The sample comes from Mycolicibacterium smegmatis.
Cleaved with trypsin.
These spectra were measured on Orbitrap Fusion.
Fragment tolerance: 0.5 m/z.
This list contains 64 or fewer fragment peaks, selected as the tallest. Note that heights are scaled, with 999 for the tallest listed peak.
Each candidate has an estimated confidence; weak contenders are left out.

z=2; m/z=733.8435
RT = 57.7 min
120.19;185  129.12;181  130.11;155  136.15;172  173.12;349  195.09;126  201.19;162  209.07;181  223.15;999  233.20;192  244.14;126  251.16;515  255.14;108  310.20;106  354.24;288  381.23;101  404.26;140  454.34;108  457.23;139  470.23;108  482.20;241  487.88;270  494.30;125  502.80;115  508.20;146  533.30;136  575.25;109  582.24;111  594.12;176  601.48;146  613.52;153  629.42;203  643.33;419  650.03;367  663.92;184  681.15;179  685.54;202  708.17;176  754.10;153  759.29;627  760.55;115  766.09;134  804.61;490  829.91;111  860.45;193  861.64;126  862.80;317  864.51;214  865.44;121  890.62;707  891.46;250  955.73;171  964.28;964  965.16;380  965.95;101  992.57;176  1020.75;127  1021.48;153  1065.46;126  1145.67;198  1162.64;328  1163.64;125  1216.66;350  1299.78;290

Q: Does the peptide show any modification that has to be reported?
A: No reportable modification.

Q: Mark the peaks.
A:
  223.15 a2
  759.29 y6
  251.16 b2
  1216.66 y11
  1145.67 y10
  860.45 y7
  233.20 b2-H2O
  129.12 y1-H2O
  136.15 Y immonium
  404.26 y3
  533.30 y4
  861.64 y7 isotope
  494.30 b5

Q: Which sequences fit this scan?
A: SYAGDITPEEAWK
Reliability: 0.99

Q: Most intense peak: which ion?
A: The peak at m/z 223.15 is assigned to a2, which represents the first 2 residues (SY), charge 1+, minus CO.

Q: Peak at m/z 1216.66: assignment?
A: m/z 1216.66 = y11; the last 11 residues (AGDITPEEAWK), charge 1+.

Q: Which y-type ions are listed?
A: y3, y4, y6, y7, y10 and y11.

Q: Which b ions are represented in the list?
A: b2 and b5.